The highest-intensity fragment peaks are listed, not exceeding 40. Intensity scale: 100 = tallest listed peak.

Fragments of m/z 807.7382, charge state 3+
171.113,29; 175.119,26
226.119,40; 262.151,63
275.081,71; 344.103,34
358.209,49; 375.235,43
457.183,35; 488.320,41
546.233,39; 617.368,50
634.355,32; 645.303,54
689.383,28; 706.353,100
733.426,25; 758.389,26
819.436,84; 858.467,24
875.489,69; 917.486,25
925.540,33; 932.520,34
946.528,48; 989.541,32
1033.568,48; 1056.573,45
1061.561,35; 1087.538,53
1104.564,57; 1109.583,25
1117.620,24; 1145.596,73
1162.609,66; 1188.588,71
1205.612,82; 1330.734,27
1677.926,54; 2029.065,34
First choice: NC[Carbamidomethyl]SLAVLNSGSLTDNSK[Carbamyl]ELLSR
Match confidence: 0.90
Molecular formula: C98H169N31O38S | Calculated monoisotopic mass: 2420.1966 Da | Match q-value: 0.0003 | Observed mass: 2420.193 Da | Order taken from the database: N1-C2, S3-A5, N8-L12, S16-K17
What each peak is:
175.119 y1
262.151 y2
375.235 y3
488.320 y4
617.368 y5
875.489 y7
989.541 y8
1104.564 y9
1205.612 y10
275.081 b2
546.233 b5
645.303 b6
758.389 b7
358.209 y3-NH3
858.467 y7-NH3
1087.538 y9-NH3
1188.588 y10-NH3
344.103 b3-H2O
457.183 b4-H2O
171.113 int. AV

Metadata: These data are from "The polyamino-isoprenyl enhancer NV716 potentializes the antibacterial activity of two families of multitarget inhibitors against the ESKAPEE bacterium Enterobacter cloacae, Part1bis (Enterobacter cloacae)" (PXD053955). Biological source: Enterobacter cloacae. Sample details: strain: ATCC 23355; material: cell lysate; extract: streptavidin enrichment of click-labelled proteins. Peptides were generated by digestion with trypsin. Acquisition instrument: Q Exactive Plus. Multiply charged fragments may be listed at their singly charged m/z, since the data were charge-deconvoluted.